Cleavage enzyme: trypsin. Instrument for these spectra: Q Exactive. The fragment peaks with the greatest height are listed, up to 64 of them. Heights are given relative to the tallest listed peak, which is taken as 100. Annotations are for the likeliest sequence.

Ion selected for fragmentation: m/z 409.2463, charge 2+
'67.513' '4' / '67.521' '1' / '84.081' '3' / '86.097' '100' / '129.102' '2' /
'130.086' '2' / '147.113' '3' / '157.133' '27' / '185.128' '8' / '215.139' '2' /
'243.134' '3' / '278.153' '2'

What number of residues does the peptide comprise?
Its length is 7 residues.

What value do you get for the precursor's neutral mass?
That works out to 816.478 Da: (m/z − 1.00728) × 2.

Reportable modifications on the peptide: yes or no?
No modification to report.

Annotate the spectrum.
y(1) = 147.113, y(2) = 278.153, b(2) = 185.128, y(1)-H2O = 129.102, y(1)-NH3 = 130.086, a(2) = 157.133, int(IE-CO) = 215.139, int(IE) = 243.134, imm(K-NH3) = 84.081, imm(L/I) = 86.097

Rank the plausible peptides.
LAIELMK (95%)

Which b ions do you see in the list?
b2.